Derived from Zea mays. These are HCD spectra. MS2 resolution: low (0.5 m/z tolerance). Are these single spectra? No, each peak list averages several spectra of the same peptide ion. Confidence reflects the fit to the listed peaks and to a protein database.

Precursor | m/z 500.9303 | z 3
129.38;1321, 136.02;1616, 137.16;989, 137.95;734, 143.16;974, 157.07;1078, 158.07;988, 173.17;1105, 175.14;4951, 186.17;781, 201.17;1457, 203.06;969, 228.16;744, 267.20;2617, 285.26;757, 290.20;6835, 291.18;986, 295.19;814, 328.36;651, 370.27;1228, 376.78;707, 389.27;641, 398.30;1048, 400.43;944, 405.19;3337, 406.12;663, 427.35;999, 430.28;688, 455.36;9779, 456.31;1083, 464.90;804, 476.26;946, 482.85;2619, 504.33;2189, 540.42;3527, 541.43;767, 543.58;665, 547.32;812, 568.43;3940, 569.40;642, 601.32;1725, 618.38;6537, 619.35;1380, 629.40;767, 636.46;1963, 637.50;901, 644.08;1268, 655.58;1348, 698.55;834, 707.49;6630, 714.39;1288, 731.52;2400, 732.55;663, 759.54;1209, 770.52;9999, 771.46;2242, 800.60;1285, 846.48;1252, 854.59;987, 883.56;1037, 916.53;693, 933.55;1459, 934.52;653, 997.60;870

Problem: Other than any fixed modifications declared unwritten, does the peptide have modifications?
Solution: None.

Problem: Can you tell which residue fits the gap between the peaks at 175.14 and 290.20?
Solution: The peaks are 115.06 apart, matching aspartate (D) with residue mass 115.03.

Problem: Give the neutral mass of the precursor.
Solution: Take the m/z, subtract 1.00728, multiply what remains by 3, and you get 1499.769 Da.

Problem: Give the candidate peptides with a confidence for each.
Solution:
* RGALGISDLNVDDR (very strong, 99%)

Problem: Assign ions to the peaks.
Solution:
y(1): 175.14
y(2): 290.20
y(3): 405.19
y(4): 504.33
y(5): 618.38
y(6): 731.52
y(7): 846.48
y(8): 933.55
b(3): 285.26
b(3)^2+: 143.16
b(4): 398.30
b(5): 455.36
b(5)^2+: 228.16
b(6): 568.43
b(7)^2+: 328.36
b(8): 770.52
b(9): 883.56
b(10): 997.60
y(5)-NH3: 601.32
y(6)-NH3: 714.39
y(8)-NH3: 916.53
y(10)-H2O^2+: 543.58
b(3)-H2O: 267.20
b(8)-H2O^2+: 376.78
a(2): 186.17
a(5): 427.35
y(3) isotope: 406.12
b(5) isotope: 456.31
b(6) isotope: 569.40
y(5) isotope: 619.35
y(6) isotope: 732.55
b(8) isotope: 771.46
y(8) isotope: 934.52

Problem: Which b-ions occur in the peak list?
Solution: b3, b4, b5, b6, b7, b8, b9 and b10.

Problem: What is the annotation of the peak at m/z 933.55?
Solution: m/z 933.55 = y(8); the last 8 residues (SDLNVDDR), charge 1+.

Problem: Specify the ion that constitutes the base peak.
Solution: m/z 770.52 is b(8): the first 8 residues (RGALGISD), charge 1+.

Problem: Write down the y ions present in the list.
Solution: y1, y2, y3, y4, y5, y6, y7 and y8.